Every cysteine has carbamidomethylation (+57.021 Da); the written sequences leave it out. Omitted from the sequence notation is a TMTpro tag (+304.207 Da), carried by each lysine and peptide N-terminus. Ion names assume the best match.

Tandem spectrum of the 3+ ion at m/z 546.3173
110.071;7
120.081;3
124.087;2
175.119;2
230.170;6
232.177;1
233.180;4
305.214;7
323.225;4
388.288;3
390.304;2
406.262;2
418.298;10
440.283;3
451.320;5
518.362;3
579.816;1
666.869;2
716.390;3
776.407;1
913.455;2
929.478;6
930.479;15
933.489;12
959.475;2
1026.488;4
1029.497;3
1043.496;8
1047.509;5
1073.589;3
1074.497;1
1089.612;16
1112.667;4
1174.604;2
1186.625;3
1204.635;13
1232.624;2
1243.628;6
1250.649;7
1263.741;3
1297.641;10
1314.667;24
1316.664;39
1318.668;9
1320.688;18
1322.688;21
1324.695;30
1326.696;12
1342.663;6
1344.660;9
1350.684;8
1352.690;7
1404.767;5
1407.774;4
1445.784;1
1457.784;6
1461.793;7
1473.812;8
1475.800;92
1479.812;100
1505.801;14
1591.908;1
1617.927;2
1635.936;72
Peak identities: -
Hits: unassigned

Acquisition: In terms of species, the sample is from Rattus norvegicus. The sample: material: hippocampus; time: aged (70 weeks old at start); tmt mix: ethanol gavage and water gavage rats; fraction: 7. Protease for the digest: trypsin. The instrument was Q Exactive HF.